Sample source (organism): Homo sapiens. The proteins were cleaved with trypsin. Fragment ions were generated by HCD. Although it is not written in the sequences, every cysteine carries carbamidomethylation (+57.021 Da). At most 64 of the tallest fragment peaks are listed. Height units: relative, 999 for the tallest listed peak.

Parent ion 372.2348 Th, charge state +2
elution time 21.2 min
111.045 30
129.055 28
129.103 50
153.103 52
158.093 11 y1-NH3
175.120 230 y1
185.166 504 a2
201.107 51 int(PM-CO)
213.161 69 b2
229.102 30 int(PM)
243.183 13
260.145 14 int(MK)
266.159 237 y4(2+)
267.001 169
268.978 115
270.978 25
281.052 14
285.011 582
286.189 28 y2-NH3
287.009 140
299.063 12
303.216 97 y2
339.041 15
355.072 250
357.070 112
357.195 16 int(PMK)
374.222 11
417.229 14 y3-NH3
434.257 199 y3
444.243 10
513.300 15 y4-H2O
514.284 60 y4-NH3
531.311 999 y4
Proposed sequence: VIPMKR
Conf.: 0.95
Mods: none
Formula: C33H62N10O7S
Calculated mass: 742.4524 Da
Bond coverage: 4 of 5
Order not fixed by the main ion series: V1-I2